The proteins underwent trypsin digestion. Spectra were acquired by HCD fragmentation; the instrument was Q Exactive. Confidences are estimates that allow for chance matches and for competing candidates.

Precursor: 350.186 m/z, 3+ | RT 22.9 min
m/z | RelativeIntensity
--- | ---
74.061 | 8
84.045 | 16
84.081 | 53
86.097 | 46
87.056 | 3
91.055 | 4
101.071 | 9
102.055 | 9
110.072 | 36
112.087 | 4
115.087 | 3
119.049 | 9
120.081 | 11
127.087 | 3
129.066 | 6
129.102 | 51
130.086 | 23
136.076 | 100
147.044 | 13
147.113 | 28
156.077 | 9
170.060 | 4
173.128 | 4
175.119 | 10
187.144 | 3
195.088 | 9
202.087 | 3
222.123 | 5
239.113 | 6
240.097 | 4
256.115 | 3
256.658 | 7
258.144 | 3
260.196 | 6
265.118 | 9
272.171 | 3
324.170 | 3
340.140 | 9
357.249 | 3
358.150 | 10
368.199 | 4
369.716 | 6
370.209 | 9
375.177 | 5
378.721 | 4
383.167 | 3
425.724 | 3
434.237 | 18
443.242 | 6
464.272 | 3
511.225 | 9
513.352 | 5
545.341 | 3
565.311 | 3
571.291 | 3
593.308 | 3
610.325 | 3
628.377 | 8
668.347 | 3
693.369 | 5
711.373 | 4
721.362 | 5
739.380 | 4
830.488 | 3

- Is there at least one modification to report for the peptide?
  Negative.

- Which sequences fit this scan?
  YEQDRPLK
ID confidence: firm, 99%
Not ruled out: none close

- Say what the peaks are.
  m/z 74.06: y1²⁺
m/z 84.05: imm. E-H2O
m/z 84.08: imm. K-NH3
m/z 86.10: imm. L/I
m/z 101.07: imm. Q
m/z 102.06: imm. E
m/z 112.09: imm. R-NH3
m/z 129.10: y1-H2O
m/z 130.09: y1-NH3
m/z 136.08: imm. Y
m/z 147.11: y1
m/z 260.20: y2
m/z 265.12: a2
m/z 357.25: y3
m/z 369.72: y6-H2O²⁺
m/z 370.21: y6-NH3²⁺
m/z 378.72: y6²⁺
m/z 434.24: y7-H2O²⁺
m/z 443.24: y7²⁺
m/z 513.35: y4
m/z 628.38: y5

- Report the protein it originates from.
  Phosphatidylethanolamine-binding protein 1 (PEBP1, P30086), residues 125 to 132.

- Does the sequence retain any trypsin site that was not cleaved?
  Count: 0.